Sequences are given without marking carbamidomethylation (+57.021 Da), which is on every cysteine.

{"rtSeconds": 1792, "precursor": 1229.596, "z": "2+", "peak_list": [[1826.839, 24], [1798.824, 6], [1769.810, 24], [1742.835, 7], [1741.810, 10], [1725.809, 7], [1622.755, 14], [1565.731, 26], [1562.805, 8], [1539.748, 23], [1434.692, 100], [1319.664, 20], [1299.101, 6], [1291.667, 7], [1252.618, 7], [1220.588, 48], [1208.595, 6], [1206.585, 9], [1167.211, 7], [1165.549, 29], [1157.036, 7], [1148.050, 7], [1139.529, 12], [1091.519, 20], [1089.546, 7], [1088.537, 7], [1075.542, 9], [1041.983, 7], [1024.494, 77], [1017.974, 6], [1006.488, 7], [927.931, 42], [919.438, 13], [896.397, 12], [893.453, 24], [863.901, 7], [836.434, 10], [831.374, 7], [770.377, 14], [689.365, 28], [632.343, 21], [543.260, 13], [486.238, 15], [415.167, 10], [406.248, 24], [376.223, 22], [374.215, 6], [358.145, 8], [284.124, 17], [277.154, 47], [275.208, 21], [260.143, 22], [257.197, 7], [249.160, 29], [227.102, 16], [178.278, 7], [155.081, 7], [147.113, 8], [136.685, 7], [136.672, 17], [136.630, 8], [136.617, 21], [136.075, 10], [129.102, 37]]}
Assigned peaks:
147.113  y1
275.208  y2
406.248  y3
632.343  y5
689.365  y6
836.434  y7
893.453  y8
1024.494  y9
1139.529  y10
1539.748  y13
770.377  y13++
1725.809  y15
927.931  y16++
1041.983  y18++
1091.519  y19++
277.154  b2
376.223  b3
919.438  b8
1075.542  b9
1206.585  b10
1319.664  b11
1434.692  b12
1565.731  b13
1622.755  b14
1769.810  b15
1826.839  b16
129.102  y1-H2O
257.197  y2-H2O
1006.488  y9-H2O
1017.974  b18-H2O++
249.160  a2
1291.667  a11
1220.588  precursor-H2O++
155.081  internal GP
227.102  internal PE
260.143  internal MK
284.124  internal GPE
358.145  internal PEM
415.167  internal GPEM
486.238  internal PEMK
136.075  Imm-Y
Possible identities: {"YLVLDEADRMLDMGFGPEMKK": "very high, 99%"}
Theoretical neutral mass: 2457.1742 Da
Bond coverage: 16 of 20
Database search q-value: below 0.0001
Protein match: ATP-dependent RNA helicase DDX4 (Ddx4, Q61496)
Location: 415-435
Species: Mus musculus

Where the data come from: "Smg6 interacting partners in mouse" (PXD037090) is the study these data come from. Biological source: Mus musculus. Conditions of this sample: material: chromatoid body from testis; genotype: control (Smg6 floxed, Ngn3-Cre negative); extract: DDX4 immunoprecipitation (chromatoid body isolation). Cleavage enzyme: trypsin. For these measurements the instrument was LTQ Orbitrap Elite and fragmentation was done by HCD.